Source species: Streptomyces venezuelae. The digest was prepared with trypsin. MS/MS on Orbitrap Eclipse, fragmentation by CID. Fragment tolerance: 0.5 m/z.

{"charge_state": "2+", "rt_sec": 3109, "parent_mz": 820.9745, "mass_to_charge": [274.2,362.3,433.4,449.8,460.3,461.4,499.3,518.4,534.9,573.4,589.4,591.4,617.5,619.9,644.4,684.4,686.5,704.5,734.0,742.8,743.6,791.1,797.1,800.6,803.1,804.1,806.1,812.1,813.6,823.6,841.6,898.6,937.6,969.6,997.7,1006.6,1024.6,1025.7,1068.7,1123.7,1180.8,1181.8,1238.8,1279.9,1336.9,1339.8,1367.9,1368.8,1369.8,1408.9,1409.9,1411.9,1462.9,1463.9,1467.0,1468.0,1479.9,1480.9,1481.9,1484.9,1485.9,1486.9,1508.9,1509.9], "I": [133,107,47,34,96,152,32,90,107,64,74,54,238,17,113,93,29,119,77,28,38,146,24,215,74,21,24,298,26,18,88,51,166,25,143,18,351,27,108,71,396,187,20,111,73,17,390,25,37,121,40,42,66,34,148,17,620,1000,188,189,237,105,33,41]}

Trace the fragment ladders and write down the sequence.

The precursor's neutral mass is 1639.934 Da, given m/z 820.9745 and charge 2+.

y ions, from the C-terminus, starting at water plus a proton (19.018):
y2 274.2: +255.2 = a gap, perhaps R + V
y 460.3: +186.1 = a gap, perhaps W, or A + D, or E + G, or S + V
y 573.4: +113.1 = L/I
y 644.4: +71.0 = A
y 743.6: +99.2 = V
y 800.6: +57.0 = G
y 937.6: +137.0 = H
y 1024.6: +87.0 = S
y 1123.7: +99.1 = V
y 1180.8: +57.1 = G
y 1279.9: +99.1 = V
The last y ion falls 361.0 short of MH+, which corresponds to G with the terminal +304.21

b ladder (N-terminus first), start = proton (1.007):
b1 362.3: +361.3 = G with the terminal +304.21
b2 461.4: +99.1 = V
b3 518.4: +57.0 = G
b4 617.5: +99.1 = V
b5 704.5: +87.0 = S
b6 841.6: +137.1 = H
b7 898.6: +57.0 = G
b8 997.7: +99.1 = V
b9 1068.7: +71.0 = A
b11 1238.8: +170.1 = a gap, perhaps A + V, or G + L/I
b12 1367.9: +129.1 = E
b13 1467.0: +99.1 = V
Final b -> MH+ less water: 155.9 = R

Given the precursor mass, the b ion at 1238.8 and the y ion at 460.3 break bonds that are 57.2 apart: G

The match is the peptide [TMTpro]-GVGVSHGVAIGEVR. Its calculated mass is 1639.933 Da. Telling L from I takes more than these masses.

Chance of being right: 0.99
Interpreted peaks: {"y2": 274.2, "y4": 460.3, "y5": 573.4, "y6": 644.4, "y7": 743.6, "y8": 800.6, "y9": 937.6, "y10": 1024.6, "y11": 1123.7, "y12": 1180.8, "y13": 1279.9, "b1": 362.3, "b2": 461.4, "b3": 518.4, "b4": 617.5, "b5": 704.5, "b6": 841.6, "b7": 898.6, "b7++": 449.8, "b8": 997.7, "b9": 1068.7, "b9++": 534.9, "b11": 1238.8, "b12": 1367.9, "b12++": 684.4, "b13": 1467.0, "b13++": 734.0, "y10-H2O": 1006.6, "b5-H2O": 686.5, "b6-H2O": 823.6, "a2": 433.4, "a4": 589.4, "a6": 813.6, "a8": 969.6, "precursor-H2O++": 812.1, "y10 iso1": 1025.7, "b12 iso1": 1368.8, "b13 iso1": 1468.0}